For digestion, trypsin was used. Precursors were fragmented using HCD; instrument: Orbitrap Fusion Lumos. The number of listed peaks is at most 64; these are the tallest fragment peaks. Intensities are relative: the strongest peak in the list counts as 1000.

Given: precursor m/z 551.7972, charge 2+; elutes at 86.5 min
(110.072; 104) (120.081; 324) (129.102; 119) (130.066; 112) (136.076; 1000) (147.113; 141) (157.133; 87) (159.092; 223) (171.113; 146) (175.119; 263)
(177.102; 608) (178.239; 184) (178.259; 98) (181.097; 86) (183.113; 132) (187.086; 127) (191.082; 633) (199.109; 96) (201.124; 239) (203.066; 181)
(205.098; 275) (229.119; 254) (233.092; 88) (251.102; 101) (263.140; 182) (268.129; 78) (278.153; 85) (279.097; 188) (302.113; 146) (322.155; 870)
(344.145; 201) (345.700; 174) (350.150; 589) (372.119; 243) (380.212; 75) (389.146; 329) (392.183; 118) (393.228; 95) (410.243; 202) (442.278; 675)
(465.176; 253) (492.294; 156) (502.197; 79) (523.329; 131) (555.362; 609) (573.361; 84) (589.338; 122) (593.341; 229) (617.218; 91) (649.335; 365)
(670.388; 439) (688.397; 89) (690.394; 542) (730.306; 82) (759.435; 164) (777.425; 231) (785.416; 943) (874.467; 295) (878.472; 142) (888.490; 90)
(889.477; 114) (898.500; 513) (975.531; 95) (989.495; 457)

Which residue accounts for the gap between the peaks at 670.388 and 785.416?
gap=115.028; residue=aspartate (D); residue mass=115.027

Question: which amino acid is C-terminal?
That is arginine (R).

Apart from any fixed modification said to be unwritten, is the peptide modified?
No, none.

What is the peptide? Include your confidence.
GFLDDLPVAR
ID confidence: secure
Could also be: nothing close

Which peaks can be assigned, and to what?
120.081 imm F
175.119 y1
177.102 a2
187.086 b2-H2O
205.098 b2
344.145 int(LDD)
442.278 y4
555.362 y5
670.388 y6
785.416 y7
898.500 y8

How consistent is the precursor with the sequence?
The calculated m/z is 551.7982, so the error is -1.8 ppm.

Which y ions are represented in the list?
y1, y4, y5, y6, y7 and y8.

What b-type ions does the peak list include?
b2.

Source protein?
ATP synthase subunit alpha (atpA, Q2RFX7), residues 444 to 453; it is shared, with other genes numbering 1.